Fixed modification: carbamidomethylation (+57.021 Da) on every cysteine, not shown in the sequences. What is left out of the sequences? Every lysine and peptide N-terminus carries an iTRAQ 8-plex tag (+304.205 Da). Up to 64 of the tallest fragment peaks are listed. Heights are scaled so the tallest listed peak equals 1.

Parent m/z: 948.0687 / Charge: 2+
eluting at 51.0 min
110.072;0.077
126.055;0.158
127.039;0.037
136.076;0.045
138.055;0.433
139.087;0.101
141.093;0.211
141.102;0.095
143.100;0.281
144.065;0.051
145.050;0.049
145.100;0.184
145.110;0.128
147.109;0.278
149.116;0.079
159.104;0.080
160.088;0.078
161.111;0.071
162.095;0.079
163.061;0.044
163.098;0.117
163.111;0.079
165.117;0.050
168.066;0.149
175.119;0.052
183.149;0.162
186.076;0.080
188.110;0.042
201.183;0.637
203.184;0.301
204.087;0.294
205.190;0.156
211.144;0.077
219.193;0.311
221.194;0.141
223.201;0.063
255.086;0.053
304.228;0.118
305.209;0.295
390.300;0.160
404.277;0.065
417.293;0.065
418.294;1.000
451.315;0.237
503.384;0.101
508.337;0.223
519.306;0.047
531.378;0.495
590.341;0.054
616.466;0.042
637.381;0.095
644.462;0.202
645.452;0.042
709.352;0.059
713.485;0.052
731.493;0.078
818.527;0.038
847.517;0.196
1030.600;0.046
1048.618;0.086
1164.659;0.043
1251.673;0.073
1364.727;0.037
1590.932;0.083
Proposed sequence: LLLSSETPIEGK
Estimated confidence: very strong, 99%
Next best: n/a
Mods: only the fixed ones
Calculated monoisotopic mass: 1894.1237 Da
Error: -0.4 ppm
Bond coverage: 9 of 11
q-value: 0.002
From protein: Adipocyte plasma membrane-associated protein (APMAP, Q9HDC9)
Species: Homo sapiens
Precursor neutral mass: 1894.123 Da
Peak identities:
110.072;0.077 [n/a]
126.055;0.158 [n/a]
127.039;0.037 [n/a]
136.076;0.045 [n/a]
138.055;0.433 [n/a]
139.087;0.101 [n/a]
141.093;0.211 [n/a]
141.102;0.095 [n/a]
143.100;0.281 [n/a]
144.065;0.051 [n/a]
145.050;0.049 [n/a]
145.100;0.184 [n/a]
145.110;0.128 [n/a]
147.109;0.278 [n/a]
149.116;0.079 [n/a]
159.104;0.080 [n/a]
160.088;0.078 [n/a]
161.111;0.071 [n/a]
162.095;0.079 [n/a]
163.061;0.044 [n/a]
163.098;0.117 [n/a]
163.111;0.079 [n/a]
165.117;0.050 [n/a]
168.066;0.149 [n/a]
175.119;0.052 [n/a]
183.149;0.162 [n/a]
186.076;0.080 [n/a]
188.110;0.042 [n/a]
201.183;0.637 [n/a]
203.184;0.301 [n/a]
204.087;0.294 [n/a]
205.190;0.156 [n/a]
211.144;0.077 [n/a]
219.193;0.311 [n/a]
221.194;0.141 [n/a]
223.201;0.063 [n/a]
255.086;0.053 [n/a]
304.228;0.118 [n/a]
305.209;0.295 [intact tag]
390.300;0.160 [a1]
404.277;0.065 [n/a]
417.293;0.065 [n/a]
418.294;1.000 [b1]
451.315;0.237 [y1]
503.384;0.101 [a2]
508.337;0.223 [y2]
519.306;0.047 [n/a]
531.378;0.495 [b2]
590.341;0.054 [n/a]
616.466;0.042 [a3]
637.381;0.095 [y3]
644.462;0.202 [b3]
645.452;0.042 [n/a]
709.352;0.059 [n/a]
713.485;0.052 [b4-H2O]
731.493;0.078 [b4]
818.527;0.038 [b5]
847.517;0.196 [y5]
1030.600;0.046 [b7-H2O]
1048.618;0.086 [b7]
1164.659;0.043 [n/a]
1251.673;0.073 [y9]
1364.727;0.037 [n/a]
1590.932;0.083 [n/a]

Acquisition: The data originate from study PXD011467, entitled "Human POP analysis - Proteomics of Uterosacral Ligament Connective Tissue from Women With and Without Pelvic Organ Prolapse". Biological source: Homo sapiens. Sample details: material: uterosacral ligament connective tissue. Peptides were produced with trypsin as the protease. The data come from Q Exactive.